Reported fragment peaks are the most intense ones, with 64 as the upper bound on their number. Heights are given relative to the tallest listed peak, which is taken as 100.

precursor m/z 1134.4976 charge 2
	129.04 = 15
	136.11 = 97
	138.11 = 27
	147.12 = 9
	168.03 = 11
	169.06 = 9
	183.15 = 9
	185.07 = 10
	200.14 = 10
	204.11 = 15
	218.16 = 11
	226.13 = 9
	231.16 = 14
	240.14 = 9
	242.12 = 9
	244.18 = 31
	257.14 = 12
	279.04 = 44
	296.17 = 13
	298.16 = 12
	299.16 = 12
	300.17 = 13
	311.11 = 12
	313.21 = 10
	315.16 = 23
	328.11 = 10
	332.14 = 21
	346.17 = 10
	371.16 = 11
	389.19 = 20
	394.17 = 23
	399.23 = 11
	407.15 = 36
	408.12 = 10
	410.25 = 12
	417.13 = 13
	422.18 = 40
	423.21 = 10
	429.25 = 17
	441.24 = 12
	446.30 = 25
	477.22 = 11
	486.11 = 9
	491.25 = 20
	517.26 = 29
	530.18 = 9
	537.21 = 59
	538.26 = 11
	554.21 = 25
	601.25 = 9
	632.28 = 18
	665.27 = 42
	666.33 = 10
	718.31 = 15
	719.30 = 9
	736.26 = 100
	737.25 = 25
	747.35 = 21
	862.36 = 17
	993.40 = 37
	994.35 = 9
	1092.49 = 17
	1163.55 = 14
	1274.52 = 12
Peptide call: (-nh3)-QFYDQALQQAVMDDDANNAK - confident, 99%
Mass error: +0.3 ppm
Protein: CD81 antigen (Cd81, P35762)
Location: 125-144
Taxon: Mus musculus
Neutral mass: 2266.981 Da
What each peak is:
y1 147.12
y2 218.16
y3 332.14
y4 446.30
y5 517.26
y6 632.28
y7 747.35
y8 862.36
y9 993.40
y10 1092.49
y11 1163.55
b3 422.18
b4 537.21
b5 665.27
b6 736.26
y1-H2O 129.04
y2-H2O 200.14
y3-NH3 315.16
y4-NH3 429.25
y12-NH3 1274.52
b2-NH3 242.12
b6-H2O 718.31
a2 231.16
a3 394.17
imm(Y) 136.11
b3 iso1 423.21
b4 iso1 538.26
b5 iso1 666.33
b6 iso1 737.25
y9 iso1 994.35

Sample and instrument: Sample from Mus musculus. Instrument used: Orbitrap Fusion Lumos. Expect fragment mass errors of up to 0.5 m/z.